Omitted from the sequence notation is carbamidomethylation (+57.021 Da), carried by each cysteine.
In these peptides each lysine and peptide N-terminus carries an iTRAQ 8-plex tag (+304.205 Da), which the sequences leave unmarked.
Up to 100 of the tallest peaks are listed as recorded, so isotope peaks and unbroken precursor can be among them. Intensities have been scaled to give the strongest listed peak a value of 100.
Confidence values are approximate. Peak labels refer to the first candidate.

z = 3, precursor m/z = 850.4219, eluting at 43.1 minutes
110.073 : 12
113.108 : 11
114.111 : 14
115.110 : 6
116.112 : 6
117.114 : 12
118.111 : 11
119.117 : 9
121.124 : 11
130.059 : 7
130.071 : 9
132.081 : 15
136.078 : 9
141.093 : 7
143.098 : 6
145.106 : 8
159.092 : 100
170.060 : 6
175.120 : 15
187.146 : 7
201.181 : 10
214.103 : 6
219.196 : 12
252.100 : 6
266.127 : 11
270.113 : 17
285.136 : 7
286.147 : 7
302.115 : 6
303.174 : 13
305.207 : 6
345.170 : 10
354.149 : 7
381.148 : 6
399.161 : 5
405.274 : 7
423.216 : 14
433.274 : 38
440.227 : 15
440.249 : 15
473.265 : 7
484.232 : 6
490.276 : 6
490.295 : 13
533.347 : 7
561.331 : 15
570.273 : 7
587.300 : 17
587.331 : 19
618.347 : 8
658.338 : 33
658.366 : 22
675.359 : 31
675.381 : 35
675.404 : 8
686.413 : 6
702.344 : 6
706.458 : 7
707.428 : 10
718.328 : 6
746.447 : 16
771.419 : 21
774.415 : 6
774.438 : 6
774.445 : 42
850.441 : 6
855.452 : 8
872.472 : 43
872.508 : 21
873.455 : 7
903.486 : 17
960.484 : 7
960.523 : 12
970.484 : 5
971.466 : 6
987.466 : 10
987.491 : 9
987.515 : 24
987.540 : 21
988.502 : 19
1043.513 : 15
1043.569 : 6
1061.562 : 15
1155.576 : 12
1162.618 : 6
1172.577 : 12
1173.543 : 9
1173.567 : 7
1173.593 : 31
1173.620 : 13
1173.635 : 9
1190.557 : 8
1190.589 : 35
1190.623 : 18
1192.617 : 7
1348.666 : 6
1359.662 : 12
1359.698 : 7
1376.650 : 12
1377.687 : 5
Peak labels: 110.073 imm H, 113.108 reporter, 114.111 reporter, 115.110 reporter, 116.112 reporter, 117.114 reporter, 118.111 reporter, 119.117 reporter, 159.092 imm W, 175.120 y1, 266.127 int. HQ, 285.136 int. FH, 286.147 y2-NH3, 302.115 int. WD, 303.174 y2, 405.274 a1, 423.216 y3-NH3, 433.274 b1, 473.265 b2-NH3, 484.232 int. AFHQ, 490.295 b2, 561.331 b3, 570.273 y4-NH3, 587.300 y4, 618.347 b4, 658.338 y5, 675.381 b5, 746.447 a6, 771.419 y6, 774.438 b6, 855.452 y7-NH3, 872.472 y7, 903.486 b7, 960.523 b8, 970.484 y8-NH3, 987.491 y8, 1061.562 b9, 1155.576 y9-H2O, 1172.577 b10-H2O, 1173.593 y9, 1190.589 b10, 1359.662 y10, 1376.650 b11
Peptide: QGAGGVEGTEWWDTLAFHQR - 0.99
Theoretical neutral mass: 2548.2402 Da; Mass error: +1.4 ppm; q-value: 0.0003; Organism: Mus musculus; Precursor neutral mass: 2548.244 Da

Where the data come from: Origin (species): Mus musculus. Experimental condition: material: cultured fibroblast cells; time: 24 h treatment; medium: DMEM with 10% fetal bovine serum; mixed in run: normal NIH-3T3 and Ras-transformed NIH-3T3 cells treated with vehicle (DMSO), geldanamycin, PU-H71 or pochoxime A. Digestion was done with trypsin. Spectra were acquired on TripleTOF 5600.